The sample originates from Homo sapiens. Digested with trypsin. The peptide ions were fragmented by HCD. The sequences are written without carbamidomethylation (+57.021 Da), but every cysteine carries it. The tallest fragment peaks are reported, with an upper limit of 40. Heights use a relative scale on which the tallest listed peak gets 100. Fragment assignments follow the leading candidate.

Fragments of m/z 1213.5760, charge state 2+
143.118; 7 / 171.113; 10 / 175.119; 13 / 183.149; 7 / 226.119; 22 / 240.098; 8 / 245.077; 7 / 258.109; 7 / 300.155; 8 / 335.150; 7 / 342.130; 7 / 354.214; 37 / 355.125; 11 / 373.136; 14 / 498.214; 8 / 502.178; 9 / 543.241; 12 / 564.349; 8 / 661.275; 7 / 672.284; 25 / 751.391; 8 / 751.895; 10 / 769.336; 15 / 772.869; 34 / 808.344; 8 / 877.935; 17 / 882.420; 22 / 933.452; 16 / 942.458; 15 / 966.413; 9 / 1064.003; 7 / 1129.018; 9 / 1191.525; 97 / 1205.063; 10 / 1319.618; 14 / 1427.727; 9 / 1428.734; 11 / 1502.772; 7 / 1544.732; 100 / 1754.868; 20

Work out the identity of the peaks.
ion	m/z
y1 +R	175.119
y2 +C	335.150
y3 +Y	498.214
y4 +Y	661.275
y5 +F	808.344
y7 +SA	966.413
y9 +PQ	1191.525
y10 +K	1319.618
y12 +PQ	1544.732
y12^2	772.869
y14 +PI	1754.868
y14^2	877.935
y15^2 +E	942.458
y17^2 +QD	1064.003
b2 +AV	171.113
b3 +E	300.155
b5 +QD	543.241
b6 +E	672.284
b7 +P	769.336
b8 +I	882.420
y15-H2O^2	933.452
a2	143.118
precursor-NH3^2	1205.063
int. PQ	226.119
int. EQ-H2O	240.098
int. DE	245.077
int. EQ	258.109
int. DEP	342.130
int. PQK	354.214
int. EQD-H2O	355.125
int. EQD	373.136
int. EQDE	502.178
int. PIPQK	564.349

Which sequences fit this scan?
AVEQDEPIPQKPQSAFYYCR
Assignment confidence: 0.99

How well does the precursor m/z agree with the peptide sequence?
Theory gives m/z 1213.5759; the error is then +0.1 ppm.

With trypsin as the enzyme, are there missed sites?
No, none.

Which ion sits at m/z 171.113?
The peak at m/z 171.113 is assigned to b2, which represents the first 2 residues (AV), charge 1+.

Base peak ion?
That's y12 at m/z 1544.732, in other words the last 12 residues (PQKPQSAFYYCR), charge 1+.